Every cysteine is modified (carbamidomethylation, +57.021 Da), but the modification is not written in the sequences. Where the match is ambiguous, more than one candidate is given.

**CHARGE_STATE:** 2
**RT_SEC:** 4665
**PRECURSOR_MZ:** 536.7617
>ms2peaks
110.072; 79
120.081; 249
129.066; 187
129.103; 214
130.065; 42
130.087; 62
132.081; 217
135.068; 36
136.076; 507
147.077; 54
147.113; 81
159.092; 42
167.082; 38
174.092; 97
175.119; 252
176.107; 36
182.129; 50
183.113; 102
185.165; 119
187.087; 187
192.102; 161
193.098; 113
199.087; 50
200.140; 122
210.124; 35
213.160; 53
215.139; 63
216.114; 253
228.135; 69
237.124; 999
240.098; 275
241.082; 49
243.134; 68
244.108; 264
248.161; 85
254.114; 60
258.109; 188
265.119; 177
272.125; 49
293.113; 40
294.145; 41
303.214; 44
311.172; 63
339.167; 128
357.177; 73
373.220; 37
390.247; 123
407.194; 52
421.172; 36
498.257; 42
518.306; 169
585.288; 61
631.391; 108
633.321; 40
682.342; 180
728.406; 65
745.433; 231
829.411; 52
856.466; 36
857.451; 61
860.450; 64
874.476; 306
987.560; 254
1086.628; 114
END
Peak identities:
147.113	y1
248.161	y2
498.257	y4
585.288	y5
682.342	y6
829.411	y7
244.108	b2
129.103	y1-18
130.087	y1-17
216.114	a2
254.114	PSS-18 internal
272.125	PSS internal
120.081	Imm-F
136.076	Imm-Y
159.092	Imm-W
Top hit: GWFPSSYTK (99%)
Precursor mass error: +5.9 ppm
Share of listed intensity explained: 27%
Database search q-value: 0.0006
Protein match: BAR/IMD domain-containing adapter protein 2-like 1 (Baiap2l1, Q9DBJ3)
Protein positions: 391-399
Precursor neutral mass: 1071.509 Da
Residues whose order the peaks leave open: G1-W2, S6-Y7

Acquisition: Source species: Mus musculus. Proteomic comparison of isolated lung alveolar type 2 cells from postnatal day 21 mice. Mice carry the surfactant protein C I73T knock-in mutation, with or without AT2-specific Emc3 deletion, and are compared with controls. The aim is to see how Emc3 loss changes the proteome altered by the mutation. AT2 cells isolated, proteins extracted by MPLEx, reduced, alkylated, trypsin digested, C18 desalted; nanoLC (70 cm C18) on Q Exactive HF-X, data-dependent HCD, label-free. Conditions of this sample: strain: C57BL/6J; material: isolated lung alveolar type 2 cells; genotype: Sftpc I73T knock-in (I73T/CreERT). Protease used: trypsin. Which fragmentation method? HCD.